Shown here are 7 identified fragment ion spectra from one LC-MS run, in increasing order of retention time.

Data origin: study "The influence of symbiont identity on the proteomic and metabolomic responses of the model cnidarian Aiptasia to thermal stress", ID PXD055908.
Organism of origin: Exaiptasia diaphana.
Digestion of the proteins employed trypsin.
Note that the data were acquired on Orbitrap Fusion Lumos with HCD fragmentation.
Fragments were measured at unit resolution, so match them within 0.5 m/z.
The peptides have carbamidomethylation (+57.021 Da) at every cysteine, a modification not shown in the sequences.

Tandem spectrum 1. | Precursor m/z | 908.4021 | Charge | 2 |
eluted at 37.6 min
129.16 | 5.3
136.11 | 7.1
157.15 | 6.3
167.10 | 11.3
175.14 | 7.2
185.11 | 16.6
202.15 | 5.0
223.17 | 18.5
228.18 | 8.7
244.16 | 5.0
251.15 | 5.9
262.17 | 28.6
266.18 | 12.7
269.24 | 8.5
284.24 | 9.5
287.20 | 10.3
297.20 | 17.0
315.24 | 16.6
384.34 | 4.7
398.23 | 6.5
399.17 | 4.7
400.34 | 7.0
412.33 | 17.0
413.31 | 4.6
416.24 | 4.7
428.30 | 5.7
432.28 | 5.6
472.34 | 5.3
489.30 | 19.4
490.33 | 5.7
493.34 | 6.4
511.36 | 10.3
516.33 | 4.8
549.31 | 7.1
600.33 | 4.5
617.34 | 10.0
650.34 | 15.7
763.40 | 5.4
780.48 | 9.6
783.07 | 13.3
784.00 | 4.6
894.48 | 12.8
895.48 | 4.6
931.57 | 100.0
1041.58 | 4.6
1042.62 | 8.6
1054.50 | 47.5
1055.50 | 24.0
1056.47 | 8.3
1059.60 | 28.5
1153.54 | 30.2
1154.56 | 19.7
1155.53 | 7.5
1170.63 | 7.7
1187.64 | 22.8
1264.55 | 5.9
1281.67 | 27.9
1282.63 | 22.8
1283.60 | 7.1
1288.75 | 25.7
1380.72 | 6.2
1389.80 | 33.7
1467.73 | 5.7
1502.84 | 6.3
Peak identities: 136.11 imm Y | 157.15 y1-18 | 175.14 y1 | 223.17 a2 | 251.15 b2 | 432.28 y3 | 472.34 y4-17 | 489.30 y4 | 490.33 y4 M+1 | 516.33 b5-18 | 600.33 y5-17 | 617.34 y5 | 763.40 y6-17 | 780.48 y6 | 783.07 y13(2+) | 894.48 y7 | 895.48 y7 M+1 | 1054.50 y8 | 1055.50 y8 M+1 | 1153.54 y9 | 1154.56 y9 M+1 | 1170.63 a10 | 1264.55 y10-17 | 1281.67 y10 | 1282.63 y10 M+1 | 1380.72 y11 | 1467.73 y12
Leading candidate: SYPSVQVCNYQGPCR selected as M+1
Confidence in the match: 99%
Competing matches: none

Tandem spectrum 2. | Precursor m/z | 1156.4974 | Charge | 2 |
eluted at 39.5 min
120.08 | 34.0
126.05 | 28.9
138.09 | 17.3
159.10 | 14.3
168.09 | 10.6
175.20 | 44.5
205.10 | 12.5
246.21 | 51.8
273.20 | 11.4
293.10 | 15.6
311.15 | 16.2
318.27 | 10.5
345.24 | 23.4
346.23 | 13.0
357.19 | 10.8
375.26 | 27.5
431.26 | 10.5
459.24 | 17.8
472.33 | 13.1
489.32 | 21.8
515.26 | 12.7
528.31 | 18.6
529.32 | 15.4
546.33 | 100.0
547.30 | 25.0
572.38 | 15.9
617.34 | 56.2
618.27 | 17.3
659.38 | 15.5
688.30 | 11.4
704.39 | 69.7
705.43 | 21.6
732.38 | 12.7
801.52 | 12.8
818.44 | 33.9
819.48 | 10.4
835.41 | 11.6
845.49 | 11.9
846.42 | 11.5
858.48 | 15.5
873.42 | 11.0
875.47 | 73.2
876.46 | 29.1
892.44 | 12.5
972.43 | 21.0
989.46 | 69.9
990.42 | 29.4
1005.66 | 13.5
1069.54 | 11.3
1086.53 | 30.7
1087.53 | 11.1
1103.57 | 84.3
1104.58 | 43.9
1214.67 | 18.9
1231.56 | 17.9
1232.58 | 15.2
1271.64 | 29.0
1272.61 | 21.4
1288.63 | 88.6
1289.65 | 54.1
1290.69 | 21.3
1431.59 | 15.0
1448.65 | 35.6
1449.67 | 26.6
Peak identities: 120.08 imm F | 159.10 imm W | 175.20 y1 | 246.21 y2 | 318.27 b3 | 357.19 b4-18 or y3-18 | 375.26 y3 or b4 | 472.33 y4-17 | 489.32 y4 | 515.26 b6-18 | 528.31 y5-18 | 546.33 y5 | 547.30 y5 M+1 | 572.38 b7-18 | 617.34 y6 | 618.27 y6 M+1 | 659.38 b8-18 | 704.39 y7 | 705.43 y7 M+1 | 818.44 y8 | 819.48 y8 M+1 | 835.41 a9 | 845.49 b9-18 | 858.48 y9-17 | 875.47 y9 | 876.46 y9 M+1 | 972.43 y10-17 | 989.46 y10 | 990.42 y10 M+1 | 1086.53 y11-17 | 1087.53 y11-17 M+1 | 1103.57 y11 | 1104.58 y11 M+1 | 1231.56 y12 | 1232.58 y12 M+1 | 1271.64 y13-17 | 1272.61 y13-17 M+1 | 1288.63 y13 | 1289.65 y13 M+1 | 1431.59 y14-17 | 1448.65 y14 | 1449.67 y14 M+1
Leading candidate: IGFGTGGSWCGQNNGNSAGNEAR selected as M+1
Confidence in the match: 98%
Competing matches: none

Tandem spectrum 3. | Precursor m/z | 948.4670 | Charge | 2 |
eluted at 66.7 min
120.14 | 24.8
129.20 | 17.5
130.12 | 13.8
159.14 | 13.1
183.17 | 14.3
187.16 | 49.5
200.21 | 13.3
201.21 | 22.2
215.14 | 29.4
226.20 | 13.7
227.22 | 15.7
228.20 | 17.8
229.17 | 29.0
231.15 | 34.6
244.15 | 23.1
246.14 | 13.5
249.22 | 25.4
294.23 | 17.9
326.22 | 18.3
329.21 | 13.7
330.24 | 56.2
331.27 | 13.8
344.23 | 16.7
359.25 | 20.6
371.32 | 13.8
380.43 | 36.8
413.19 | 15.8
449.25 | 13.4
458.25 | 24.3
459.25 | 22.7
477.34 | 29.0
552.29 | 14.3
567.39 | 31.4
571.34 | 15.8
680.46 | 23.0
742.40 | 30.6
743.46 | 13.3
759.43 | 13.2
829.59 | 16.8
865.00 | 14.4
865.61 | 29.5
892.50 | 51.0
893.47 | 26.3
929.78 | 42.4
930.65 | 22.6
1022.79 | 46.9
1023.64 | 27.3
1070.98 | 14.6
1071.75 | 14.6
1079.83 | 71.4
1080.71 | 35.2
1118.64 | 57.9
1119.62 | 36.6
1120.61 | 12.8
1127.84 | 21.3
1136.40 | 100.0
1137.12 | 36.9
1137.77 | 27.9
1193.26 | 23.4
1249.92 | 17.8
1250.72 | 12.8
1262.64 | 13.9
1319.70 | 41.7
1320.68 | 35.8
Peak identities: 129.20 y1-18 | 159.14 imm W | 231.15 b2-18 | 249.22 b2 | 294.23 y2 | 330.24 b3-18 | 449.25 a4 | 477.34 b4 | 567.39 y4 | 680.46 y5 | 759.43 b8-18 | 892.50 y7 | 893.47 y7 M+1 | 1118.64 y9 | 1119.62 y9 M+1 | 1262.64 y11 | 1319.70 y12 | 1320.68 y12 M+1
Leading candidate: FTVEVGGSPEPDISWFK selected as M+1
Confidence in the match: 99%
Competing matches: none

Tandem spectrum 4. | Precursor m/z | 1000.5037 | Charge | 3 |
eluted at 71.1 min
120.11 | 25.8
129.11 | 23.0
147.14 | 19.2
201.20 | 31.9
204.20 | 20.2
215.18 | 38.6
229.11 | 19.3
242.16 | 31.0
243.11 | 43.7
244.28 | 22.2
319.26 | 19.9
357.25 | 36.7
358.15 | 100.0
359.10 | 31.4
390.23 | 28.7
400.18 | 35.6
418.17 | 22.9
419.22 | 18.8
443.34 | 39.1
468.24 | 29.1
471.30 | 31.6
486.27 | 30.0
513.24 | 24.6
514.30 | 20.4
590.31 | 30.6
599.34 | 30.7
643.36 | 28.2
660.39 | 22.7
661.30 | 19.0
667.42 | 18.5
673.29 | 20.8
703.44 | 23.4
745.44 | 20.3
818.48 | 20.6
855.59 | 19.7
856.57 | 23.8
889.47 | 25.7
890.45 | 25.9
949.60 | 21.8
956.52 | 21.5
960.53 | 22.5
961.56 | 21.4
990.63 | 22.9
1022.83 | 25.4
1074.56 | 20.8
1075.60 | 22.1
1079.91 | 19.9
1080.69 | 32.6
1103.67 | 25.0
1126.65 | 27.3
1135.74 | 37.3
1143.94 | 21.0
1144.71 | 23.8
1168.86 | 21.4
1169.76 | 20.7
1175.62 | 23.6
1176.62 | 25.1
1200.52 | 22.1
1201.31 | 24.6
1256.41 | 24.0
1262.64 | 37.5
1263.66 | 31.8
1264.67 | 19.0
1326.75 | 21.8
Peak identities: 120.11 imm F | 129.11 y1-18 | 147.14 y1 | 204.20 y3(2+) | 215.18 a2 | 242.16 y2-18 | 243.11 b2 | 358.15 b3 | 359.10 b3 M+1 | 390.23 y3-17 | 471.30 b4 | 599.34 b5 | 667.42 y5 | 1022.83 y18(2+) | 1074.56 a9 | 1126.65 y9 | 1200.52 y21(2+) | 1326.75 y11
Leading candidate: LEDIQIQDFGEVGEVSITKDDM(+15.99)LFLK selected as M+1
Confidence in the match: 99%
Competing matches: none

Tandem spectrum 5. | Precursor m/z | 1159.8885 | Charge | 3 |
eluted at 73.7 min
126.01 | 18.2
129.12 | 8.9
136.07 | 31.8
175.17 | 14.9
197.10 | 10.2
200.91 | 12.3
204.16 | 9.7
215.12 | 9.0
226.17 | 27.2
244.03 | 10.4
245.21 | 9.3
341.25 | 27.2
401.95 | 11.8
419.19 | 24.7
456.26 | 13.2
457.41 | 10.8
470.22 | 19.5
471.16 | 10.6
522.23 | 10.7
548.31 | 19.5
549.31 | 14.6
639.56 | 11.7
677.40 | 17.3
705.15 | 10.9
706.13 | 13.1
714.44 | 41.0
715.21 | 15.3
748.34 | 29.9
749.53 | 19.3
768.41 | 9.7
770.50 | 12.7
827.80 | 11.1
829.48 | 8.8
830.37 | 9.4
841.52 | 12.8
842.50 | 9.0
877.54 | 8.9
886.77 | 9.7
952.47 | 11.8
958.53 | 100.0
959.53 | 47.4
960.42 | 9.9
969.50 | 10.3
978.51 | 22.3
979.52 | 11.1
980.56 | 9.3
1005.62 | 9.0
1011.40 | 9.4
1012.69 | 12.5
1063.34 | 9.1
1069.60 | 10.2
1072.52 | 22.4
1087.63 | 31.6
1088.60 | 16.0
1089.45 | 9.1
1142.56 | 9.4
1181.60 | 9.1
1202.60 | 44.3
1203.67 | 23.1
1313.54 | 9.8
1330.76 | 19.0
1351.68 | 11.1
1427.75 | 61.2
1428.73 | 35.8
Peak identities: 136.07 imm Y | 175.17 y1 | 197.10 b2-18 | 215.12 b2 | 419.19 y3 | 548.31 y4 | 677.40 y5 | 714.44 y12(2+) | 748.34 y6 | 770.50 b7 | 841.52 b8 | 877.54 b15-18(2+) | 886.77 b15(2+) | 958.53 y8 | 959.53 y8 M+1 | 978.51 b9 | 979.52 b9 M+1 | 1069.60 y9-18 | 1087.63 y9 | 1088.60 y9 M+1 | 1202.60 y10 | 1203.67 y10 M+1 | 1330.76 y11 | 1351.68 b12 | 1427.75 y12 | 1428.73 y12 M+1
Leading candidate: ITIEEALAHPYLEQYYDPQDEPIAEEPFR selected as M+1
Confidence in the match: 99%
Competing matches: none

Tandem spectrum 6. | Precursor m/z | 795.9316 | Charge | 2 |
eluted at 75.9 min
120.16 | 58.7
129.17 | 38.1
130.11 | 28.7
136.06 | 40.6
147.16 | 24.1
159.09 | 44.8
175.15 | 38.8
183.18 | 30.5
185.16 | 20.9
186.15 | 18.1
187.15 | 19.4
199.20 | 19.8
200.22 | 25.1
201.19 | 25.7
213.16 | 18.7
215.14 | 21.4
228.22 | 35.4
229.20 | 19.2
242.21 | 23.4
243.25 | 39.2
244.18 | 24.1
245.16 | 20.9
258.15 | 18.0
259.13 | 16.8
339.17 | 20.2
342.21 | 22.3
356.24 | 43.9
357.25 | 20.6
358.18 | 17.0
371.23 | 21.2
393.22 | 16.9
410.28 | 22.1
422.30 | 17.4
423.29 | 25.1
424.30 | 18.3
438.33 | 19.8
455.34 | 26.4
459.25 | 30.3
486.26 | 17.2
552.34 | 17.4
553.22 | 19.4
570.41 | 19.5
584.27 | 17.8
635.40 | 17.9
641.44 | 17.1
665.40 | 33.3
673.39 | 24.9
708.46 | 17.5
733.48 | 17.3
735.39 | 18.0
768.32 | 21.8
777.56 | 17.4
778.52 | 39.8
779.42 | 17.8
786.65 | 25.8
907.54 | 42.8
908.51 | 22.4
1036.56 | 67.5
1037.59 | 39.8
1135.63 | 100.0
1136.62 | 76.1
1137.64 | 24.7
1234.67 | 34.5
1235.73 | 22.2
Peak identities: 120.16 imm F | 175.15 y1 | 200.22 a2 | 228.22 b2 | 258.15 y2-18 | 339.17 b3-17 | 356.24 b3 | 423.29 y3 | 438.33 b4-17 | 455.34 b4 | 552.34 y4 | 665.40 y5 | 778.52 y6 | 779.42 y6 M+1 | 786.65 precursor-18(2+) | 907.54 y7 | 1036.56 y8 | 1037.59 y8 M+1 | 1135.63 y9 | 1136.62 y9 M+1 | 1234.67 y10 | 1235.73 y10 M+1
Leading candidate: LNQVVEELLEFTR selected as M+1
Confidence in the match: 99%
Competing matches: none

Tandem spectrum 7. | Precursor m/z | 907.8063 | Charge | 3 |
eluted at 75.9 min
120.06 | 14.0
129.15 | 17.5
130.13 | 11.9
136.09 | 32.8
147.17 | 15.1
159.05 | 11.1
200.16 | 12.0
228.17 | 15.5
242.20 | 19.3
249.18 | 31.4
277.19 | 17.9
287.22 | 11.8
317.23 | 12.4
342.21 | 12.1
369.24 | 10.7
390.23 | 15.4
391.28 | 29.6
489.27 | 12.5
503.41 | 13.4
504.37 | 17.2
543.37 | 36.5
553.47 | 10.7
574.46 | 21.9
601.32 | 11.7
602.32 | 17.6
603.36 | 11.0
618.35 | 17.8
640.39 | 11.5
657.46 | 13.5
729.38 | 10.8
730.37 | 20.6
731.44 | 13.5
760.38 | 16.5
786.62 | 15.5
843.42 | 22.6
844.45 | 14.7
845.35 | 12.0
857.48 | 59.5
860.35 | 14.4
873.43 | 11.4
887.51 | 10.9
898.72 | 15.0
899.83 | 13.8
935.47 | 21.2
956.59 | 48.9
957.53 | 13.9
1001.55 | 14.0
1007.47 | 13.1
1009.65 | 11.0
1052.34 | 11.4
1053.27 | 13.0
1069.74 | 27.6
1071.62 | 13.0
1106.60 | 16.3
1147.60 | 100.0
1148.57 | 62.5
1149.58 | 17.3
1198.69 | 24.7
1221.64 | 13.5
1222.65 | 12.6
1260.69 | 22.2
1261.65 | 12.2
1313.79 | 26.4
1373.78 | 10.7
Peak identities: 129.15 y1-18 | 136.09 imm Y | 147.17 y1 | 249.18 a2 | 277.19 b2 | 391.28 b3 | 503.41 y4 | 504.37 b4 | 574.46 y10(2+) | 601.32 b5-17 | 618.35 b5 | 857.48 y15(2+) | 935.47 y8 | 1007.47 b8 | 1052.34 y18(2+) | 1106.60 b9 | 1147.60 y10 | 1148.57 y10 M+1 | 1260.69 y11 | 1261.65 y11 M+1 | 1373.78 y12
Leading candidate: YLNLNPYEVLQLLPDSSEEDLKK selected as M+1
Confidence in the match: 99%
Competing matches: none